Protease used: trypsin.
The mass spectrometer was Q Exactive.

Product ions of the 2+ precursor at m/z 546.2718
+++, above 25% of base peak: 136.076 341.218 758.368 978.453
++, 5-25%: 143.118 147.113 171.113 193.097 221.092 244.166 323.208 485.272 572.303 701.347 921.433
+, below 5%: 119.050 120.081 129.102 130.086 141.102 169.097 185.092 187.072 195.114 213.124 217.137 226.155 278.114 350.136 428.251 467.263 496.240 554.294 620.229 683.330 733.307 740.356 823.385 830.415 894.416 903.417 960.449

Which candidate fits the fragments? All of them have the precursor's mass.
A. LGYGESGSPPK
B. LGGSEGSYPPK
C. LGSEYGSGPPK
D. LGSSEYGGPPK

A, LGYGESGSPPK. Matching the b and y ions to the spectrum gives 11 for A, 6 for B, 7 for C and 6 for D.

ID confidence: 0.99
Marked peaks:
y1	147.113
y2	244.166
y3	341.218
y4	428.251
y5	485.272
y6	572.303
y7	701.347
y8	758.368
y9	921.433
y10	978.453
b2	171.113
y1-H2O	129.102
y1-NH3	130.086
y2-H2O	226.155
y3-H2O	323.208
y5-H2O	467.263
y6-H2O	554.294
y7-H2O	683.330
y8-H2O	740.356
y9-H2O	903.417
y10-H2O	960.449
a2	143.118
int SP	185.092
int GE	187.072
int GY-CO	193.097
int PP	195.114
int GY	221.092
int GYG	278.114
int YGE	350.136
immonium Y	136.076